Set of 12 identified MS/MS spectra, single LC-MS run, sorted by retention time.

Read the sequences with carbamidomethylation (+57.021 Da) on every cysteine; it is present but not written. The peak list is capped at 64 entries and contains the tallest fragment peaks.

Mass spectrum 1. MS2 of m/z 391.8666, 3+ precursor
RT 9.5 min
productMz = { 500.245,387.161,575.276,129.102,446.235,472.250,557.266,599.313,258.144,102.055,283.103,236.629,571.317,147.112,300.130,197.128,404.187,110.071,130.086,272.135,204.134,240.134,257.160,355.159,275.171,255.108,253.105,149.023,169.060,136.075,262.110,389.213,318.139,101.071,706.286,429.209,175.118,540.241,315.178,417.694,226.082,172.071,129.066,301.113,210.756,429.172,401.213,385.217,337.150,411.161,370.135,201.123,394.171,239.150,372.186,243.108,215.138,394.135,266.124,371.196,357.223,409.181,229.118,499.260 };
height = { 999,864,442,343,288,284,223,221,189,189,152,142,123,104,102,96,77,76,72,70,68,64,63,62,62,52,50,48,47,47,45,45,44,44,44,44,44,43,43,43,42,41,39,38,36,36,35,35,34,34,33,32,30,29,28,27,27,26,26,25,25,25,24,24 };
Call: DRDIVEGNQK
ID confidence: 99%
Calculated monoisotopic mass: 1172.5786 Da | Source protein: Fimbrin (LOC116306387, A0A6P8J2J9) | Protein positions: 382-391 | Residues the ladder does not order: D1-R2
Interpreted peaks: 500.245 b4 | 387.161 b3 | 575.276 y5 | 129.102 y1-H2O | 446.235 y4 | 472.250 a4 | 557.266 y5-H2O | 599.313 b5 | 258.144 y2-NH3 | 102.055 imm. E | 283.103 internal EGN-H2O | 571.317 a5 | 147.112 y1 | 300.130 internal GNQ | 130.086 y1-NH3 | 272.135 b2 | 257.160 y2-H2O | 275.171 y2 | 255.108 b2-NH3 | 389.213 y3 | 101.071 imm. Q | 429.209 y4-NH3 | 172.071 internal GN | 301.113 internal EGN | 429.172 internal EGNQ | 385.217 internal RDI | 370.135 b3-NH3 | 201.123 internal DI-CO | 372.186 y3-NH3 | 243.108 internal NQ | 229.118 internal DI

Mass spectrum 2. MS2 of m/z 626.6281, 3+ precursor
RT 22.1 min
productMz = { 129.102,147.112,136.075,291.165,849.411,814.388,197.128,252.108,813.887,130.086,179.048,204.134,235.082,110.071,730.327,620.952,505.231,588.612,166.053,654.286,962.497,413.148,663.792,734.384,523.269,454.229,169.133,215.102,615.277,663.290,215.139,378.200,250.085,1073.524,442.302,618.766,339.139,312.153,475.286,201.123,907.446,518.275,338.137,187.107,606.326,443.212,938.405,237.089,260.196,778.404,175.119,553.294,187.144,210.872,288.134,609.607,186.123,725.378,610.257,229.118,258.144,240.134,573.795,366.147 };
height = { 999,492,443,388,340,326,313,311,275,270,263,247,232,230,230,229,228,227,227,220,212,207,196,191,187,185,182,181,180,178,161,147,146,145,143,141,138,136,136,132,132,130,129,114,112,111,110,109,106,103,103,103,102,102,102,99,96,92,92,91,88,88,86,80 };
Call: NHNRPWCSTTAVYSGK
ID confidence: 99%
Calculated monoisotopic mass: 1876.8639 Da | Source protein: Uncharacterized protein LOC116298000 (LOC116298000, A0A6P8IBK4) | Protein positions: 52-67 | Residues the ladder does not order: R4-T9, T10-A11
Interpreted peaks: 129.102 y1-H2O | 147.112 y1 | 136.075 imm. Y | 291.165 y3 | 814.388 y14++ M+1 | 252.108 b2 | 813.887 y14++ | 130.086 y1-NH3 | 204.134 y2 | 235.082 b2-NH3 | 110.071 imm. H | 620.952 p-NH3+++ | 588.612 y15+++ | 654.286 b11-H2O++ | 663.792 b11++ M+1 | 454.229 y4 | 663.290 b11++ | 618.766 b10-H2O++ | 187.107 y2-NH3 | 606.326 y6-H2O | 553.294 y5 | 186.123 y2-H2O | 725.378 y7 | 366.147 b3

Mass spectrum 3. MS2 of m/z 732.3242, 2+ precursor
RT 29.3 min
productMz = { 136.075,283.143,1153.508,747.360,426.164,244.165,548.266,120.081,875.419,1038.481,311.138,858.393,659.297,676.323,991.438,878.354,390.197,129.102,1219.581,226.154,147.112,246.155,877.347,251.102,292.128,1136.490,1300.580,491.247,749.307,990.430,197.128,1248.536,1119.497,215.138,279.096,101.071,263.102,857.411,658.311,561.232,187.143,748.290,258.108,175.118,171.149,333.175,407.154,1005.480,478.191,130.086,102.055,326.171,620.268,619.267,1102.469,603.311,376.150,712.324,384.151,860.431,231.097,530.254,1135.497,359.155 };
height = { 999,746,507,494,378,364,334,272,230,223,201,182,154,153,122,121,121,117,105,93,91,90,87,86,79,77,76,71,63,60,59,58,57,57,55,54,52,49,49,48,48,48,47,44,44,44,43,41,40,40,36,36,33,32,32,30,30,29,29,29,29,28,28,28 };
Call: YFDYQAQGTGGEK
ID confidence: 99%
Calculated monoisotopic mass: 1462.6365 Da | Source protein: Arp2/3 complex 34 kDa subunit (LOC116308718, A0A6P8J5R1) | Protein positions: 126-138 | Residues the ladder does not order: G11-E12
Interpreted peaks: 136.075 imm. Y | 283.143 a2 | 1153.508 y11 | 747.360 y8 | 426.164 b3 | 548.266 y6 | 120.081 imm. F | 875.419 y9 | 1038.481 y10 | 311.138 b2 | 858.393 y9-NH3 | 659.297 y7-NH3 | 676.323 y7 | 390.197 y4 | 129.102 y1-H2O | 147.112 y1 | 251.102 internal DY-CO | 292.128 internal YQ | 1136.490 y11-NH3 | 1300.580 y12 | 491.247 y5 | 279.096 internal DY | 101.071 imm. Q | 263.102 internal FD | 857.411 y9-H2O | 658.311 y7-H2O | 333.175 y3 | 407.154 internal DYQ | 478.191 internal DYQA | 130.086 y1-NH3 | 102.055 imm. E | 530.254 y6-H2O | 1135.497 y11-H2O

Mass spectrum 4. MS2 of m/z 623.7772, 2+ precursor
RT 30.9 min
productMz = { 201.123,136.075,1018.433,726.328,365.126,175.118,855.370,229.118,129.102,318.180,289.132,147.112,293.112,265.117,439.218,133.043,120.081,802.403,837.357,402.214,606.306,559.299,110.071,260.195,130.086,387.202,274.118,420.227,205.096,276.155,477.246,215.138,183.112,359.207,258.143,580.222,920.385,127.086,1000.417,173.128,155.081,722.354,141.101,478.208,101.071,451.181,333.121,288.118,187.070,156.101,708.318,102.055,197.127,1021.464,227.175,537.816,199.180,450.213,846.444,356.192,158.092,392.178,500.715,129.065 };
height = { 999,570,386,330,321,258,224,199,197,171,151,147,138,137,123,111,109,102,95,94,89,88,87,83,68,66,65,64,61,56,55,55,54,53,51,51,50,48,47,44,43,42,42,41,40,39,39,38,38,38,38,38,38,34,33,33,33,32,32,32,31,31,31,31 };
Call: DIYETGEYEK
ID confidence: 99%
Calculated monoisotopic mass: 1245.5401 Da | Residues the ladder does not order: D1-I2, T5-E7
Interpreted peaks: 201.123 a2 | 136.075 imm. Y | 1018.433 y8 | 726.328 y6 | 855.370 y7 | 229.118 b2 | 129.102 y1-H2O | 147.112 y1 | 293.112 internal YE | 265.117 internal YE-CO | 439.218 y3 | 837.357 y7-H2O | 130.086 y1-NH3 | 276.155 y2 | 258.143 y2-H2O | 1000.417 y8-H2O | 451.181 internal YETG | 288.118 internal ETG | 187.070 internal GE | 708.318 y6-H2O | 102.055 imm. E | 392.178 b3 | 500.715 y8-H2O++

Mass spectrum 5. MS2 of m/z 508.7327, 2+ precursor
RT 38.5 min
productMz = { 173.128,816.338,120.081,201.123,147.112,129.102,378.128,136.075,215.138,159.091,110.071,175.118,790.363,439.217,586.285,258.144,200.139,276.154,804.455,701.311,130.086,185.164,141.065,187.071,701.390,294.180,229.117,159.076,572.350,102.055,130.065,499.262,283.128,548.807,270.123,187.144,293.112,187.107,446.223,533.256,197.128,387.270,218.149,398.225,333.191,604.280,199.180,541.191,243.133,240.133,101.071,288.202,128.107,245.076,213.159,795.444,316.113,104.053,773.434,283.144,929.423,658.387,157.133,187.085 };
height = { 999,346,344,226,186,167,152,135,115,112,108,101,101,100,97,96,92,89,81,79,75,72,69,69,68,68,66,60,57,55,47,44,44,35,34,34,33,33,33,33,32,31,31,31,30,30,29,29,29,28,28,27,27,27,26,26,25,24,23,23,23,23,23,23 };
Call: SLDDFYEK
ID confidence: 99%
Calculated monoisotopic mass: 1015.4498 Da | Source protein: H(+)-transporting two-sector ATPase (LOC116298244, A0A6P8IB06) | Protein positions: 464-471 | Residues the ladder does not order: none
Interpreted peaks: 173.128 a2 | 816.338 y6 | 120.081 imm. F | 201.123 b2 | 147.112 y1 | 129.102 y1-H2O | 378.128 internal DDF | 136.075 imm. Y | 439.217 y3 | 586.285 y4 | 258.144 y2-H2O | 276.154 y2 | 701.311 y5 | 130.086 y1-NH3 | 229.117 internal LD | 102.055 imm. E | 293.112 internal YE | 541.191 internal DDFY | 929.423 y7

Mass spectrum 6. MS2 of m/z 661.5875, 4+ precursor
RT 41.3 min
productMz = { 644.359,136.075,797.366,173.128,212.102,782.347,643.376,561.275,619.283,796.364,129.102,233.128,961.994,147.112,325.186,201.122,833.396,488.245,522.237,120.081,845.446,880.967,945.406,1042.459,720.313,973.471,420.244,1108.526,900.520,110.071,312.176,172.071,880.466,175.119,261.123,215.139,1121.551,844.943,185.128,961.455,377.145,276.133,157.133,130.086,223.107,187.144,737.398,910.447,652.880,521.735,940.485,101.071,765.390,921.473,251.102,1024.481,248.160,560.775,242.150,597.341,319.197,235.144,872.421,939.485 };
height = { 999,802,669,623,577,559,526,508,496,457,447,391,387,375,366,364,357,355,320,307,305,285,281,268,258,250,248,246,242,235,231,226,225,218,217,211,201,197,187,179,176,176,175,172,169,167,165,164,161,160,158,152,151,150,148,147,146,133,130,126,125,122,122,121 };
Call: GNSYVTVYASQGGGHHKPPAELVFK
ID confidence: 90%
Calculated monoisotopic mass: 2642.3241 Da | Source protein: Lamin-A-like isoform X2 (LOC116306100, A0A6P8IXY5) | Protein positions: 491-515 | Residues the ladder does not order: G1-N2, S3-V7, S10-Q11, G12-K17, P18-F24
Interpreted peaks: 136.075 imm. Y | 129.102 y1-H2O | 961.994 y18++ | 147.112 y1 | 120.081 imm. F | 845.446 y16++ M+1 | 880.967 y17++ M+1 | 900.520 y8 | 110.071 imm. H | 172.071 b2 | 880.466 y17++ | 844.943 y16++ | 130.086 y1-NH3 | 737.398 y14++ | 101.071 imm. Q | 1024.481 b10-H2O | 872.421 b17++

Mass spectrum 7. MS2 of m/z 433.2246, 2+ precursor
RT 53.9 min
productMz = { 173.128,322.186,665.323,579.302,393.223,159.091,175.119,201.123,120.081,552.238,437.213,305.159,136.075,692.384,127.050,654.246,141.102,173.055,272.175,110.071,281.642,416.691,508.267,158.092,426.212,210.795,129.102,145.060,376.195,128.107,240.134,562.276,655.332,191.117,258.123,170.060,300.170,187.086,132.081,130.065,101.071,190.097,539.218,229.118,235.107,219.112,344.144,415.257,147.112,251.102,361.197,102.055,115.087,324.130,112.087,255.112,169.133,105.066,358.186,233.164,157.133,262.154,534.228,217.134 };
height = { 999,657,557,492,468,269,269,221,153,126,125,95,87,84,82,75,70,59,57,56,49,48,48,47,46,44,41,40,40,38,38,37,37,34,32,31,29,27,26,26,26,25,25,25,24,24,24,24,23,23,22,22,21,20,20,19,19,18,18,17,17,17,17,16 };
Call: SILDDFR
ID confidence: 98%
Calculated monoisotopic mass: 864.4341 Da | Source protein: dolichyl-diphosphooligosaccharide--protein glycotransferase (LOC116301005, A0A6P8IGF5) | Protein positions: 548-554 | Residues the ladder does not order: S1-I2
Interpreted peaks: 173.128 a2 | 322.186 y2 | 665.323 y5 | 175.119 y1 | 201.123 b2 | 120.081 imm. F | 552.238 y4 | 437.213 y3 | 305.159 y2-NH3 | 158.092 y1-NH3 | 229.118 internal LD | 344.144 internal LDD | 112.087 imm. R-NH3 | 534.228 y4-H2O

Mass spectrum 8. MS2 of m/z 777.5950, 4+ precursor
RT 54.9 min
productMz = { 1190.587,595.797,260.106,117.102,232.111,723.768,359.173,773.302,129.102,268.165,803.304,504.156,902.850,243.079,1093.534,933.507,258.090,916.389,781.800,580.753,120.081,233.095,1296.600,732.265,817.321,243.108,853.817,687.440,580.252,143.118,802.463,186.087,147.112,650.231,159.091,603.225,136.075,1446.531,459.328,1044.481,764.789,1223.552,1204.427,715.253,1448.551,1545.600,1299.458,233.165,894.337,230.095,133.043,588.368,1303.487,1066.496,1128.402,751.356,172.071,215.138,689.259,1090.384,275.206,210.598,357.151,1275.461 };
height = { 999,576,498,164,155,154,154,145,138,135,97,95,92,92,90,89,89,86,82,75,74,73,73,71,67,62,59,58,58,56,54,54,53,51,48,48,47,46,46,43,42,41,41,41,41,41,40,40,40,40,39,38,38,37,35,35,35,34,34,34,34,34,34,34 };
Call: VCVFGDASHCDEANANGIPCMDVEALKK
ID confidence: 99%
Calculated monoisotopic mass: 3106.3617 Da | Source protein: Ribosomal protein (LOC116298102, A0A6P8IAQ9) | Protein positions: 64-91 | Residues the ladder does not order: V1-C2, F4-E12, N16-G17, A25-L26
Interpreted peaks: 1190.587 y10 | 595.797 y10++ | 260.106 b2 | 232.111 a2 | 359.173 b3 | 129.102 y1-H2O | 268.165 internal GIP | 504.156 internal PCMD | 902.850 b17++ | 1093.534 y9 | 933.507 y8 | 258.090 internal PC | 781.800 b14++ | 120.081 imm. F | 732.265 internal PCMDVE | 817.321 b15++ | 243.108 internal ANG | 687.440 y6 | 802.463 y7 | 186.087 internal AN | 147.112 y1 | 603.225 internal PCMDV | 459.328 y4 | 1448.551 b13 | 894.337 b17-NH3++ | 230.095 internal PC-CO | 133.043 imm. C(cam) | 588.368 y5 | 172.071 internal NG | 689.259 b12++ | 275.206 y2 | 357.151 internal NANG

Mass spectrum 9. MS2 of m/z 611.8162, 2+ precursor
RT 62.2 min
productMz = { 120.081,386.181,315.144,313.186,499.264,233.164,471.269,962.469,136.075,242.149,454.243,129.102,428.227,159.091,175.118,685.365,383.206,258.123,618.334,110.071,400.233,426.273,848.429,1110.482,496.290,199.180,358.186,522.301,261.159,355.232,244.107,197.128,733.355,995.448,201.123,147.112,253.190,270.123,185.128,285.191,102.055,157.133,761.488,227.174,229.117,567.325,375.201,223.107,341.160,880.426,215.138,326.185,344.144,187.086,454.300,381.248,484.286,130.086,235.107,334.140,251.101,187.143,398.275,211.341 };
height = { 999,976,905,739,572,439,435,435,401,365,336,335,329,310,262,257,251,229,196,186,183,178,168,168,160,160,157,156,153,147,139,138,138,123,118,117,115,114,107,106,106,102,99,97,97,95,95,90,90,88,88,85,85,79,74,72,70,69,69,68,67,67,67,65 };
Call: FLNYYAYLR
ID confidence: 99%
Calculated monoisotopic mass: 1221.6182 Da | Source protein: NADH dehydrogenase [ubiquinone] 1 alpha subcomplex subunit 9, mitochondrial (LOC116308660, A0A6P8JF47) | Protein positions: 205-213 | Residues the ladder does not order: F1-L2, A6-L8
Interpreted peaks: 120.081 imm. F | 233.164 a2 | 962.469 y7 | 136.075 imm. Y | 175.118 y1 | 685.365 y5 | 848.429 y6 | 522.301 y4 | 261.159 b2 | 375.201 b3

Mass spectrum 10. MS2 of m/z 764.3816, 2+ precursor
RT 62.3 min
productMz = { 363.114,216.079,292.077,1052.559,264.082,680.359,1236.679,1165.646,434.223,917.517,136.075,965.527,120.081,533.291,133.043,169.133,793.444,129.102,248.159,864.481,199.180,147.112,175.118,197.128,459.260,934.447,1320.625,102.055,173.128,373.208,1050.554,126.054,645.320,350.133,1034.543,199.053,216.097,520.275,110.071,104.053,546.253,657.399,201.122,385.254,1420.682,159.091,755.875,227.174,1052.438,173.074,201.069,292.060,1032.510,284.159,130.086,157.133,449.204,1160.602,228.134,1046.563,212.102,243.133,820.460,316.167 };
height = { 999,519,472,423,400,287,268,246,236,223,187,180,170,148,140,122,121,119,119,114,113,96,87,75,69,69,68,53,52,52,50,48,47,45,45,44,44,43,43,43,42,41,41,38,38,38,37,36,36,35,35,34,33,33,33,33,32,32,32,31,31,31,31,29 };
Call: CMALSTAIFVGETK
ID confidence: 99%
Calculated monoisotopic mass: 1526.7473 Da | Source protein: methylmalonate-semialdehyde dehydrogenase (CoA acylating) (LOC116297478, A0A6P8IA40) | Protein positions: 307-320 | Residues the ladder does not order: C1-M2, G11-E12
Interpreted peaks: 363.114 b3 | 292.077 b2 | 1052.559 y10 | 264.082 a2 | 680.359 y6 | 1236.679 y12 | 1165.646 y11 | 434.223 y4 | 965.527 y9 | 120.081 imm. F | 533.291 y5 | 133.043 a1 | 793.444 y7 | 129.102 y1-H2O | 248.159 y2 | 864.481 y8 | 147.112 y1 | 102.055 imm. E | 173.128 internal LS-CO | 373.208 internal ALST | 1034.543 y10-H2O | 104.053 imm. M | 201.122 internal LS | 130.086 y1-NH3 | 316.167 internal MAL

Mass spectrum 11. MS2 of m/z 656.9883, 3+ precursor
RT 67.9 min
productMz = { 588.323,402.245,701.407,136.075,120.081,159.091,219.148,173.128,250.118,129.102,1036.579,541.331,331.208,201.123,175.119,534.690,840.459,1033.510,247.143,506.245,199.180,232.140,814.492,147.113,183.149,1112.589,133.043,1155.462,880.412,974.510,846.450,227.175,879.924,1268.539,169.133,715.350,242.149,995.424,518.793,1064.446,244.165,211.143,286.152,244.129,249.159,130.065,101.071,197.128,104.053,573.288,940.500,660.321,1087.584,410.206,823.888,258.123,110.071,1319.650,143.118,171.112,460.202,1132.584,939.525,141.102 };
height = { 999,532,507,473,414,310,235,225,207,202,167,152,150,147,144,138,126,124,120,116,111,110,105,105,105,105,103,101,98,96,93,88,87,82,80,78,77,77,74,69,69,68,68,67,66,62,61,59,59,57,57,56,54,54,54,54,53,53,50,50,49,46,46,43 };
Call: SKEDLSGYDCLLWAVGR
ID confidence: 99%
Calculated monoisotopic mass: 1967.9411 Da | Source protein: Glutathione reductase (LOC116289952, A0A6P8HCF5) | Protein positions: 264-280 | Residues the ladder does not order: S1-D4, G7-Y8
Interpreted peaks: 588.323 y5 | 402.245 y4 | 701.407 y6 | 136.075 imm. Y | 159.091 imm. W | 173.128 internal LS-CO | 331.208 y3 | 201.123 internal LS | 175.119 y1 | 199.180 internal LL-CO | 232.140 y2 | 814.492 y7 | 133.043 imm. C(cam) | 1155.462 b10 | 880.412 b8 | 974.510 y8 | 227.175 internal LL | 1268.539 b11 | 995.424 b9 | 286.152 y5-NH3++ | 573.288 b5 | 660.321 b6 | 258.123 internal WA | 143.118 internal AV-CO | 171.112 internal AV | 460.202 b4

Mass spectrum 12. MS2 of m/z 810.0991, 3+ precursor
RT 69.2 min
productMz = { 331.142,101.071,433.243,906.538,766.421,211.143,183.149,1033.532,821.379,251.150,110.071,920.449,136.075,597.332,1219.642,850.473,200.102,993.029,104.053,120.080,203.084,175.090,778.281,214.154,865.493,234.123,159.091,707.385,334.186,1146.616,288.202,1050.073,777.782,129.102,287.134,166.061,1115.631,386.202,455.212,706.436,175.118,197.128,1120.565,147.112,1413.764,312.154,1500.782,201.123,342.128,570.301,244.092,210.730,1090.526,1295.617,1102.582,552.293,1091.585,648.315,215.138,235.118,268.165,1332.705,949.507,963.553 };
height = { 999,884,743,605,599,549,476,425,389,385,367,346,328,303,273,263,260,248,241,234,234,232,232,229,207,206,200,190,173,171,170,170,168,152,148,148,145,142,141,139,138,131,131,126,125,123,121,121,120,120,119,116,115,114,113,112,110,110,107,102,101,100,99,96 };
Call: MAQISAQVVEQQHIVPVHPLGF
ID confidence: 90%
Calculated monoisotopic mass: 2427.2733 Da | Source protein: Very long-chain specific acyl-CoA dehydrogenase, mitochondrial (LOC116295518, A0A6P8HV19) | Protein positions: 614-635 | Residues the ladder does not order: M1-A2, A6-V9, E10-Q12, H13-I14, P16-V17, P19-F22
Interpreted peaks: 331.142 b3 | 101.071 imm. Q | 433.243 y4 | 766.421 y7 | 110.071 imm. H | 993.029 y18++ | 104.053 imm. M | 120.080 imm. F | 203.084 b2 | 175.090 a2 | 865.493 y8 | 334.186 internal PVH | 287.134 internal SAQ | 1115.631 y10 | 386.202 internal SAQV | 1500.782 y13 | 570.301 y5 | 268.165 internal PLG | 949.507 y17++
Another precursor seems to contribute: DATWLLVSCQEGLK (2+, m/z 810.41): 147.112 y1 | 821.379 y7 | 920.449 y8 | 1033.532 y9 | 1146.616 y10

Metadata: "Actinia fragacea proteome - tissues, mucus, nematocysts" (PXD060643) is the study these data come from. The material is from Actinia fragacea. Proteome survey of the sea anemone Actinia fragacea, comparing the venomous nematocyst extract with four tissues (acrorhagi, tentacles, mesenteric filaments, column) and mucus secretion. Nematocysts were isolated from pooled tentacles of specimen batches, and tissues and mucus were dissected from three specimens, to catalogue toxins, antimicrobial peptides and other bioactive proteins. Recorded for this sample: material: nematocysts; extract: SDT buffer protein extract, trypsin digest. Proteolysis was carried out with trypsin. Spectra from Q Exactive HF.